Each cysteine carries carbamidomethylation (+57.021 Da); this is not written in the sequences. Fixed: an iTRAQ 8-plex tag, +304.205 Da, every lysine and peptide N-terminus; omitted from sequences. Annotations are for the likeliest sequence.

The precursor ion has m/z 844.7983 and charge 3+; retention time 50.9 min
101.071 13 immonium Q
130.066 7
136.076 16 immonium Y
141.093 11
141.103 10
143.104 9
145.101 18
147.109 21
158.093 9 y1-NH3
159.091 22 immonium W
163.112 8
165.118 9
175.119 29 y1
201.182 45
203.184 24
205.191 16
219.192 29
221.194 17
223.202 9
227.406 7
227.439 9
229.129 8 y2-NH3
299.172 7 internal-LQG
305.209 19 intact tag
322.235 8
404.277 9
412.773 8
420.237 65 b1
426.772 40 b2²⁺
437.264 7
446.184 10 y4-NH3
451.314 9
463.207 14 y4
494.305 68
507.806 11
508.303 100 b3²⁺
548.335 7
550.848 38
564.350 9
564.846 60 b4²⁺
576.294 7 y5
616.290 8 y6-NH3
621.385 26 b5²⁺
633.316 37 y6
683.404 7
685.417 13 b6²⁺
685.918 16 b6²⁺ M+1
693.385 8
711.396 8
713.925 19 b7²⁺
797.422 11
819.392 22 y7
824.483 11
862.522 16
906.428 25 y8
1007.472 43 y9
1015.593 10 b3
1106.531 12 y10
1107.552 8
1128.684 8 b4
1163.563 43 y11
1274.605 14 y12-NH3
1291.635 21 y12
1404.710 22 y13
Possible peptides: {"DKYILQGVTSWGLGCAR": 0.99}
Modified residues: only the fixed ones
Error: -1.9 ppm
Matched intensity: 61%
Bonds covered: 14 of 16
Observed mass: 2531.373 Da

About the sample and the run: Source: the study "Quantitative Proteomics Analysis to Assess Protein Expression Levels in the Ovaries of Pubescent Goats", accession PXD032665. Biological source: Capra hircus. Experimental condition: strain: Anhui white goat; material: ovary; itraq mix: prepubertal and pubertal ovaries. The protein sample was treated with trypsin for digestion. Measurements were performed with Q Exactive HF as the instrument.